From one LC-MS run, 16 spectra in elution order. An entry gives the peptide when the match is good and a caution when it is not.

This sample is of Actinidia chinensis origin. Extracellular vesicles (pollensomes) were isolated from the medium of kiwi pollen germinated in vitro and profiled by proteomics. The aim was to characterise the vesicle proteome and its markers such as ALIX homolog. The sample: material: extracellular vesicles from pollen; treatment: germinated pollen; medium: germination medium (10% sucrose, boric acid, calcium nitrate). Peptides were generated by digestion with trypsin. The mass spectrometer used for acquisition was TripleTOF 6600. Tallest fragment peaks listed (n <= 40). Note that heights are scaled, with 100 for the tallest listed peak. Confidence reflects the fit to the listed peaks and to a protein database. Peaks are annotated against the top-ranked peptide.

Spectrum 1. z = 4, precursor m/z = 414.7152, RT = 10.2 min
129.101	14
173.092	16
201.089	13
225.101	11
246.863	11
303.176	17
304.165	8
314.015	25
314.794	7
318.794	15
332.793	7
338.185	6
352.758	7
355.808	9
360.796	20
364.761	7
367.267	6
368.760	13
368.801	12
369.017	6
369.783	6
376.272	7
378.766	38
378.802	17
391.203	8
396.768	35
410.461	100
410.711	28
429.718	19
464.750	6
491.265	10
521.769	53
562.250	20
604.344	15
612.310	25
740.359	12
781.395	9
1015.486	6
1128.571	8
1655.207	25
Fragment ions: 304.17 -> y2, 562.25 -> y4, 429.72 -> y7^2+, 781.40 -> b7-NH3, 391.20 -> b7-NH3^2+, 410.46 -> precursor-NH3^4+, 410.71 -> precursor-NH3^4+ isotope
Peptide candidates:
1. KRPAESEPAKEEER (possible)
Measured neutral mass: 1654.832 Da

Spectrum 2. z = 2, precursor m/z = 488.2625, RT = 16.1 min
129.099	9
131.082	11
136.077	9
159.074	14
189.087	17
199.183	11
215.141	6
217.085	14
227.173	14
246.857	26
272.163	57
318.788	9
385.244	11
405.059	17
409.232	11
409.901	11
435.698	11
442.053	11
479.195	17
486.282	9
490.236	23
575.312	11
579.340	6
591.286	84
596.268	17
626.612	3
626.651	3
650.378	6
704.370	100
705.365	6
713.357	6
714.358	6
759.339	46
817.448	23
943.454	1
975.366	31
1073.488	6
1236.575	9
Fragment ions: 490.24 -> y4, 591.29 -> y5, 704.37 -> y6, 817.45 -> y7, 409.23 -> y7^2+, 159.07 -> b2, 272.16 -> b3, 385.24 -> b4, 131.08 -> a2, 215.14 -> int. IT, 227.17 -> int. II
Peptide candidates:
1. SAIITNNSR (confident)
Protein: BTB/POZ domain and ankyrin repeat-containing protein (CEY00_Acc22580, A0A2R6Q2Y4)
Residues: 97-105
Measured neutral mass: 974.510 Da
Residues the ladder does not order: S1-A2, N6-R9

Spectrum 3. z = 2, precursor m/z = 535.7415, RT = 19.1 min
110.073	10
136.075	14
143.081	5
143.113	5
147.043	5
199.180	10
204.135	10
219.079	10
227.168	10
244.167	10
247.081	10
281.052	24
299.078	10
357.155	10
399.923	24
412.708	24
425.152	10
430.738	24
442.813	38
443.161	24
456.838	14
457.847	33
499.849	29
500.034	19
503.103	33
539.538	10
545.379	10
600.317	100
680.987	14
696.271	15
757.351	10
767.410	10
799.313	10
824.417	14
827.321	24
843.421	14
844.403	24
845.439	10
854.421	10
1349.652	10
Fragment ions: 244.17 -> y2, 600.32 -> y5, 824.42 -> y7, 412.71 -> y7^2+, 696.27 -> b6, 827.32 -> b7, 219.08 -> a2, 110.07 -> imm H
Peptide candidates:
1. DMSHPQMPK (probable)
Measured neutral mass: 1069.468 Da
Residues the ladder does not order: D1-M2, S3-H4, P5-Q6, P8-K9

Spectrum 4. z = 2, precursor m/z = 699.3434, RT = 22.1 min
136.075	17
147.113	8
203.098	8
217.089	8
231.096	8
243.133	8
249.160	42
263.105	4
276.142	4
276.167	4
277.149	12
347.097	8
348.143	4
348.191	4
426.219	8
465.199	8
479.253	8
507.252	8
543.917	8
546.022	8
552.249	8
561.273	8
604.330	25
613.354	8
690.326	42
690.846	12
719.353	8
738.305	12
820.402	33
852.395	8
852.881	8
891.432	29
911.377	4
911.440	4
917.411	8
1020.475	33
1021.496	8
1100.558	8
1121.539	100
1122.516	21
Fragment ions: 147.11 -> y1, 604.33 -> y6, 719.35 -> y7, 820.40 -> y8, 891.43 -> y9, 1020.48 -> y10, 1121.54 -> y11, 561.27 -> y11^2+, 277.15 -> b2, 507.25 -> b4, 1122.52 -> b11, 249.16 -> a2, 690.33 -> precursor-H2O^2+, 231.10 -> int. TE, 243.13 -> int. IE, 465.20 -> int. YTEA, 136.08 -> imm Y
Peptide candidates:
1. LYTEATDGSAIEK (confident)
Protein: alpha,alpha-trehalose-phosphate synthase (UDP-forming) (CEY00_Acc25163, A0A2R6PY32)
Residues: 689-701
Measured neutral mass: 1396.672 Da
Residues the ladder does not order: L1-Y2, G8-I11

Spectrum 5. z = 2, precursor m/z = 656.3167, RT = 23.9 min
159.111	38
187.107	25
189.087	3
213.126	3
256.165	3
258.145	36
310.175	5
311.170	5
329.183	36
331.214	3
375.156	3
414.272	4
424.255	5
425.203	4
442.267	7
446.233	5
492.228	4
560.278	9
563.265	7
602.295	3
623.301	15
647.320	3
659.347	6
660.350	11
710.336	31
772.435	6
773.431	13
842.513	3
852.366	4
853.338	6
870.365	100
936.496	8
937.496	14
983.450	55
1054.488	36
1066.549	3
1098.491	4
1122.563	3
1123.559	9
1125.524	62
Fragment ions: 310.18 -> y2, 425.20 -> y3, 623.30 -> y5, 710.34 -> y6, 870.37 -> y7, 983.45 -> y8, 492.23 -> y8^2+, 1054.49 -> y9, 1125.52 -> y10, 563.27 -> y10^2+, 187.11 -> b2, 258.15 -> b3, 329.18 -> b4, 442.27 -> b5, 602.30 -> b6, 853.34 -> y7-NH3, 311.17 -> b4-H2O, 424.26 -> b5-H2O, 159.11 -> a2, 414.27 -> a5, 256.17 -> int. AAI
Peptide candidates:
1. SVAAIC(cam)SPTDYK (confident)
Measured neutral mass: 1310.619 Da
Residues the ladder does not order: S1-V2, P8-T9, Y11-K12

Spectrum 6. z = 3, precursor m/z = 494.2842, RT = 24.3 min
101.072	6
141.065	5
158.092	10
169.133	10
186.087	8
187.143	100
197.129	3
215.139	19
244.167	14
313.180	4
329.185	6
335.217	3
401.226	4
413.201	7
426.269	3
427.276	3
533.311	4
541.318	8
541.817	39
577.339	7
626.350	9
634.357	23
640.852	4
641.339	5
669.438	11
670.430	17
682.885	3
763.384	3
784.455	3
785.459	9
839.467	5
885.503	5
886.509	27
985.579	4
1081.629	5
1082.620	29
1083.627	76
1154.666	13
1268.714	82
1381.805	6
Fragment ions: 244.17 -> y2, 669.44 -> y6, 335.22 -> y6^2+, 784.46 -> y7, 885.50 -> y8, 1081.63 -> y10, 541.32 -> y10^2+, 215.14 -> b2, 329.19 -> b3, 197.13 -> b2-H2O, 187.14 -> a2, 413.20 -> int. PVTD, 426.27 -> int. PSKL
Peptide candidates:
1. TLNAPVTDPSKLPK (confident)
Protein: Glutamine synthetase (CEY00_Acc26571, A0A2R6PTZ9)
Residues: 39-52
Measured neutral mass: 1479.831 Da
Residues the ladder does not order: T1-L2, P5-V6, P9-L12, P13-K14

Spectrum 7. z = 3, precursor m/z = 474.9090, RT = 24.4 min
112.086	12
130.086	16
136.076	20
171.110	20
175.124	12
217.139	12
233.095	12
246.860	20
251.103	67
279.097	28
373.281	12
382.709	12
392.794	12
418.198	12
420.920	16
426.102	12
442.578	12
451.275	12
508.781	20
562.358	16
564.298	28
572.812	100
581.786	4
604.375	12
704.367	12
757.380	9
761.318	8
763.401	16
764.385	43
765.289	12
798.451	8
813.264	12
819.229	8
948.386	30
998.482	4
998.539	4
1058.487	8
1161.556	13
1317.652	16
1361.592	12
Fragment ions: 373.28 -> y3, 451.28 -> y8^2+, 508.78 -> y9^2+, 572.81 -> y10^2+, 279.10 -> b2, 130.09 -> y1-NH3, 998.54 -> y9-H2O, 564.30 -> y10-NH3^2+, 251.10 -> a2, 136.08 -> imm Y
Peptide candidates:
1. DYQDDKADVILK (probable)
Measured neutral mass: 1421.705 Da
Residues the ladder does not order: D1-Y2, D5-V9, I10-K12

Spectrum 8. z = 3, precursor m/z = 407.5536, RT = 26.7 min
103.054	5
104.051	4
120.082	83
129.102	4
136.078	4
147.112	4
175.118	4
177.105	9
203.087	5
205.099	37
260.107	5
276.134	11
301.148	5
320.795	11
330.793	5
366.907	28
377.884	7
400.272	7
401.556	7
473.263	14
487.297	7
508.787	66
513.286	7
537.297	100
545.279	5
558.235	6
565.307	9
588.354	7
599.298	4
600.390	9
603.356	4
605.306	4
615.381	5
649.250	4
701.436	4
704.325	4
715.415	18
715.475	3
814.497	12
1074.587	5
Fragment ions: 175.12 -> y1, 400.27 -> y3, 600.39 -> y5, 715.42 -> y6, 814.50 -> y7, 473.26 -> y8^2+, 508.79 -> y9^2+, 537.30 -> y10^2+, 205.10 -> b2, 276.13 -> b3, 177.11 -> a2, 401.56 -> precursor-H2O^3+, 203.09 -> int. AM, 260.11 -> int. GAM, 104.05 -> imm M, 120.08 -> imm F
Peptide candidates:
1. FGAMVDSLKPR (confident)
Protein: Coatomer subunit gamma (CEY00_Acc07040, A0A2R6RHD0)
Residues: 503-513
Measured neutral mass: 1219.639 Da
Residues the ladder does not order: S7-L8, K9-P10

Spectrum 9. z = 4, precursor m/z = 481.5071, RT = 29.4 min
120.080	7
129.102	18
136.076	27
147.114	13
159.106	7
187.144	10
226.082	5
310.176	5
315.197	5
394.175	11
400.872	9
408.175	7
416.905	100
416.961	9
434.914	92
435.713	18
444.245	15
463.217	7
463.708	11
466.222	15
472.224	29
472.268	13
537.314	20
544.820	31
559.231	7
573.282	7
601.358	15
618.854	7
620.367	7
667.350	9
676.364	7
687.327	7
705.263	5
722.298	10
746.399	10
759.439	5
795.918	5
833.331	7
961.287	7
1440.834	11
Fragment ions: 147.11 -> y1, 537.31 -> y9^2+, 618.85 -> y10^2+, 315.20 -> b3, 444.25 -> b4, 573.28 -> b5, 687.33 -> b6, 129.10 -> y1-H2O, 472.27 -> y8-NH3^2+, 667.35 -> y11-NH3^2+, 795.92 -> y13-H2O^2+, 136.08 -> imm Y
Peptide candidates:
1. KVSEENYINSIKEEIK (probable)
Protein: 5-methyltetrahydropteroyltriglutamate--homocysteine S-methyltransferase (CEY00_Acc13307, A0A2R6QVN2)
Residues: 457-472
Measured neutral mass: 1921.999 Da
Residues the ladder does not order: K1-S3, I8-I15

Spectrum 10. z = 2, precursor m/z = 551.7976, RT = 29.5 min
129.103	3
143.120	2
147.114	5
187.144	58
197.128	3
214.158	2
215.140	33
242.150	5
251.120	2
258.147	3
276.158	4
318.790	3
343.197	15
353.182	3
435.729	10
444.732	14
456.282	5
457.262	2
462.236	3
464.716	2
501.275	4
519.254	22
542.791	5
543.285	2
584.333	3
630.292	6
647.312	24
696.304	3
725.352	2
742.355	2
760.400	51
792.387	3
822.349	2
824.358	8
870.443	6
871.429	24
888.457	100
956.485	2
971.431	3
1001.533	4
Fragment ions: 147.11 -> y1, 276.16 -> y2, 462.24 -> y3, 519.25 -> y4, 647.31 -> y5, 760.40 -> y6, 888.46 -> y7, 444.73 -> y7^2+, 1001.53 -> y8, 501.28 -> y8^2+, 215.14 -> b2, 343.20 -> b3, 456.28 -> b4, 584.33 -> b5, 956.49 -> b8, 129.10 -> y1-H2O, 258.15 -> y2-H2O, 630.29 -> y5-NH3, 870.44 -> y7-H2O, 871.43 -> y7-NH3, 435.73 -> y7-H2O^2+, 197.13 -> b2-H2O, 187.14 -> a2, 542.79 -> precursor-H2O^2+, 543.29 -> precursor-NH3^2+, 242.15 -> int. LQ
Peptide candidates:
1. TLQLQGWEK (confident)
Measured neutral mass: 1101.581 Da
Residues the ladder does not order: none

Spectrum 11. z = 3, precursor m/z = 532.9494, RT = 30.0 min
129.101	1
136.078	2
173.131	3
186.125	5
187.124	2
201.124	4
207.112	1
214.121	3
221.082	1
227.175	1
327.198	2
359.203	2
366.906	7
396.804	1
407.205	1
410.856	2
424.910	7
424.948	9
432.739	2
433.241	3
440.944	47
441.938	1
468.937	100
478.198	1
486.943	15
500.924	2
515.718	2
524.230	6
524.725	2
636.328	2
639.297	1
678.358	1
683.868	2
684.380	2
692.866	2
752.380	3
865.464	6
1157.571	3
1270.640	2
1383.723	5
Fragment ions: 1157.57 -> y11, 1270.64 -> y12, 1383.72 -> y13, 214.12 -> b2, 327.20 -> b3, 186.13 -> a2
Peptide candidates:
1. NVLLVEASHSLDSGR (possible)
Measured neutral mass: 1595.826 Da

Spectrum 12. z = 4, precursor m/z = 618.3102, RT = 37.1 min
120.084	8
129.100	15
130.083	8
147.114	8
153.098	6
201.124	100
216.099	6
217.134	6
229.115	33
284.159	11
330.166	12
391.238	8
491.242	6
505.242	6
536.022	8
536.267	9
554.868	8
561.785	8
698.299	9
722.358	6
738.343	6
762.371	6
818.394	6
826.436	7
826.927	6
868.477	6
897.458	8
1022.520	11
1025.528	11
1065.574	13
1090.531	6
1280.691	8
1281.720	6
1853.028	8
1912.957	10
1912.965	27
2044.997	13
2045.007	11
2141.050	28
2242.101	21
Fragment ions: 147.11 -> y1, 391.24 -> y3, 1025.53 -> y8, 1280.69 -> y11, 826.44 -> y14^2+, 1912.97 -> y17, 1022.52 -> y18^2+, 2141.05 -> y19, 536.02 -> y19^4+, 2242.10 -> y20, 229.12 -> b2, 330.17 -> b3, 201.12 -> a2
Peptide candidates:
1. DITPMGGFAHYGVVKDDYLMIK (probable)
Measured neutral mass: 2469.212 Da
Residues the ladder does not order: D1-I2, G6-F8, A9-Y11, G12-V14, K15-L19, M20-I21

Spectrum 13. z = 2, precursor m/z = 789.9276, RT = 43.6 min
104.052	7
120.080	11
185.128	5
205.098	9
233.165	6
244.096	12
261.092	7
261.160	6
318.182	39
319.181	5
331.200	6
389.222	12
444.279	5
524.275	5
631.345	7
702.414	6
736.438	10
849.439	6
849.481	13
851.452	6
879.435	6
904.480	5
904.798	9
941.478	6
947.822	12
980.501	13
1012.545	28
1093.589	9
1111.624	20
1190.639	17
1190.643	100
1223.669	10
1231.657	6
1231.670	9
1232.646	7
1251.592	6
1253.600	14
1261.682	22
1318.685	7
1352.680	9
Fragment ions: 736.44 -> y6, 980.50 -> y8, 1093.59 -> y9, 1190.64 -> y10, 1261.68 -> y11, 631.35 -> y11^2+, 205.10 -> b2, 318.18 -> b3, 389.22 -> b4, 185.13 -> int. LA, 233.17 -> int. FL-CO, 261.16 -> int. FL, 120.08 -> imm F
Peptide candidates:
1. GFLAPLEDVIVYSR (confident)
Protein: Nicotinamidase (CEY00_Acc10518, A0A2R6R650)
Residues: 129-142
Measured neutral mass: 1577.841 Da
Residues the ladder does not order: G1-F2, E7-D8, V9-R14

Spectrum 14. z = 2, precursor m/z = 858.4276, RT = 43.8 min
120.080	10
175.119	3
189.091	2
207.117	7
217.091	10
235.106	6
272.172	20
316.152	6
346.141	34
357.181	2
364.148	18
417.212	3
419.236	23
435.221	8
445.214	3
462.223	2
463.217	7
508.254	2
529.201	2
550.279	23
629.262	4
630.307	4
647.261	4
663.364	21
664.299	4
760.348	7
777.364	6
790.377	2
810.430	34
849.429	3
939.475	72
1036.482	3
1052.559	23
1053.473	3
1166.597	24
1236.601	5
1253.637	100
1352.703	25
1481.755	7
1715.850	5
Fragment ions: 175.12 -> y1, 272.17 -> y2, 419.24 -> y3, 550.28 -> y4, 663.36 -> y5, 810.43 -> y6, 939.48 -> y7, 1052.56 -> y8, 1166.60 -> y9, 1253.64 -> y10, 1352.70 -> y11, 1481.76 -> y12, 235.11 -> b2, 364.15 -> b3, 463.22 -> b4, 664.30 -> b6, 777.36 -> b7, 1053.47 -> b9, 1236.60 -> y10-NH3, 346.14 -> b3-H2O, 445.21 -> b4-H2O, 647.26 -> b6-NH3, 760.35 -> b7-NH3, 1036.48 -> b9-NH3, 207.12 -> a2, 435.22 -> a4, 849.43 -> precursor-H2O^2+, 1715.85 -> precursor, 316.15 -> int. SEV, 120.08 -> imm F
Peptide candidates:
1. FSEVSNLEFLMFPR (confident)
Measured neutral mass: 1714.841 Da
Residues the ladder does not order: F1-S2

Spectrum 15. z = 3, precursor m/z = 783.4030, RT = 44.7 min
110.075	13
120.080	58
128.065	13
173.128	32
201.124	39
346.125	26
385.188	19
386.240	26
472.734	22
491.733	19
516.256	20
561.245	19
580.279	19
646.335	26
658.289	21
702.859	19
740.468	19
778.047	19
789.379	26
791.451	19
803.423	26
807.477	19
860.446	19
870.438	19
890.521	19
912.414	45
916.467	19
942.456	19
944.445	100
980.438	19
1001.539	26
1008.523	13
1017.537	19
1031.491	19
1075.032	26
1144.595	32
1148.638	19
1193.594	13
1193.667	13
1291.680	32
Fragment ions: 944.45 -> y8, 472.73 -> y8^2+, 789.38 -> y13^2+, 201.12 -> b2, 1031.49 -> b9, 516.26 -> b9^2+, 1144.60 -> b10, 1291.68 -> b11, 646.34 -> b11^2+, 1008.52 -> y17-NH3^2+, 173.13 -> a2, 120.08 -> imm F
Peptide candidates:
1. LSDKDIVEMLFLPVVNEAC(cam)R (probable)
Measured neutral mass: 2347.187 Da
Residues the ladder does not order: L1-S2, D3-V7, E8-M9, P13-R20

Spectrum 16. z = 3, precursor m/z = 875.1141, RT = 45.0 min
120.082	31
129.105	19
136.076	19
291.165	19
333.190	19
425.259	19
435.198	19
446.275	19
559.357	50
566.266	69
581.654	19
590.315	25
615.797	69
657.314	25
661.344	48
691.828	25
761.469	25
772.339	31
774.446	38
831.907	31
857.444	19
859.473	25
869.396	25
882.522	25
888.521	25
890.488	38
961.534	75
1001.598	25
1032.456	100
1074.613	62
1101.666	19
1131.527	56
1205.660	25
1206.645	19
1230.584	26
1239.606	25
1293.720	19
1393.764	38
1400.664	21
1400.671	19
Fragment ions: 333.19 -> y2, 446.28 -> y3, 559.36 -> y4, 761.47 -> y6, 890.49 -> y7, 961.53 -> y8, 1074.61 -> y9, 1205.66 -> y10, 1393.76 -> y12, 657.31 -> b6, 772.34 -> b7, 869.40 -> b8, 435.20 -> b8^2+, 1032.46 -> b9, 1131.53 -> b10, 566.27 -> b10^2+, 1230.58 -> b11, 615.80 -> b11^2+, 831.91 -> b15^2+, 1400.66 -> b13-H2O, 136.08 -> imm Y
Peptide candidates:
1. RPASNMDPYVVTSMIAETTILWK (confident)
Protein: Glutamine synthetase (CEY00_Acc07921, A0A2R6RDX9)
Residues: 333-355
Measured neutral mass: 2622.320 Da
Residues the ladder does not order: R1-M6, T12-S13, W22-K23